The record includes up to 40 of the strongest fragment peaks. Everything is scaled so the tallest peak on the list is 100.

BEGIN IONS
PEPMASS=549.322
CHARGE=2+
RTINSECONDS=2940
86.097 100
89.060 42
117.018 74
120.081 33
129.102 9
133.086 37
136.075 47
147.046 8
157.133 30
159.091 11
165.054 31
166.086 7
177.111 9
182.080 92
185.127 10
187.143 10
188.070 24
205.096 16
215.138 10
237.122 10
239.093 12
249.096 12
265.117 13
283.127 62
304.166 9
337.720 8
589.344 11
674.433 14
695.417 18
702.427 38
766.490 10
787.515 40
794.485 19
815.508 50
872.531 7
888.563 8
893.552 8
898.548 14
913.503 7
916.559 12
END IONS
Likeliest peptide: ALFRTIITY (prob. 0.99)
PTMs: none
Theoretical neutral mass: 1096.6281 Da
Backbone bonds with an ion: 5 of 8
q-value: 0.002
Precursor neutral mass: 1096.629 Da
Identified fragments:
  86.097 Imm-L/I
  182.080 y1
  283.127 y2
  815.508 b7
  136.075 Imm-Y
  787.515 a7
  702.427 b6
  120.081 Imm-F
  157.133 a2
  674.433 a6
  898.548 b8-H2O
  265.117 y2-H2O
  916.559 b8
  589.344 b5
  185.127 b2
  187.143 internal-TI-CO
  215.138 internal-TI
  888.563 a8
  913.503 y7

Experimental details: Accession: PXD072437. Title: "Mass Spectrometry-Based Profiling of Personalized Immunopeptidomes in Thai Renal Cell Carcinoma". Organism: Homo sapiens. Experimental condition: material: kidney tumour tissue; clinical group: renal cell carcinoma; extract: HLA class I immunopeptides (W6/32 immunoprecipitation); fraction: 7. Protease digestion: not performed. Spectra were acquired on Q Exactive HF.